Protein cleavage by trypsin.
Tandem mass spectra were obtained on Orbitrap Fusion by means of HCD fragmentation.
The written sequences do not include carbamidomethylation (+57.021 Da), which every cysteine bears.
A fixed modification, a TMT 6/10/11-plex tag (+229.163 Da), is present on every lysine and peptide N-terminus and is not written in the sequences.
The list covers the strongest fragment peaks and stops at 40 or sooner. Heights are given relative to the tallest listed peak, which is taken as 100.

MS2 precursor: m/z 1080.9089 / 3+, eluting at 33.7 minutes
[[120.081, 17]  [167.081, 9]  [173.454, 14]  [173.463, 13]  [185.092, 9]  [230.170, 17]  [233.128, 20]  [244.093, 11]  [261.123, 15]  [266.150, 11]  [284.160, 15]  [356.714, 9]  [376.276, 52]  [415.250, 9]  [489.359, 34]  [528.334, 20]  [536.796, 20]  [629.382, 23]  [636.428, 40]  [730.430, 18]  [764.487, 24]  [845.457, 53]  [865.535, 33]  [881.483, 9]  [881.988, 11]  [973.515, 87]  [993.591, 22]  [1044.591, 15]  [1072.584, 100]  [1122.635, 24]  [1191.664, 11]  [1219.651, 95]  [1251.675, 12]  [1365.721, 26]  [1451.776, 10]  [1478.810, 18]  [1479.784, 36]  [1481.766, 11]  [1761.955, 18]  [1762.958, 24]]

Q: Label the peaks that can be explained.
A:
- 376.276: y1 +K
- 489.359: y2 +L
- 636.428: y3 +F
- 764.487: y4 +Q
- 865.535: y5 +T
- 993.591: y6 +Q
- 1122.635: y7 +E
- 1251.675: y8 +E
- 1365.721: y9 +N
- 1478.810: y10 +L
- 1761.955: y13 +PSV
- 881.483: y13^2+
- 415.250: b2 +GQ
- 528.334: b3 +L
- 629.382: b4 +T
- 730.430: b5 +T
- 845.457: b6 +D
- 973.515: b7 +Q
- 1072.584: b8 +V
- 1219.651: b9 +F
- 1044.591: a8
- 1191.664: a9
- 167.081: internal PS-18
- 185.092: internal PS
- 233.128: internal PY-28
- 244.093: internal DQ
- 261.123: internal PY
- 266.150: internal PSV-18
- 284.160: internal PSV
- 120.081: immonium F
- 230.170: tag ion
- 881.988: y13^2+ isotope
- 1762.958: y13 isotope

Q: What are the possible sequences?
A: {"GQLTTDQVFPYPSVLNEEQTQFLK": 0.99}

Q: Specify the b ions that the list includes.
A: b2, b3, b4, b5, b6, b7, b8 and b9.

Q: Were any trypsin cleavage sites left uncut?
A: It has none.

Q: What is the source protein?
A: Very long-chain specific acyl-CoA dehydrogenase, mitochondrial (ACADVL, P49748), residues 80 to 103.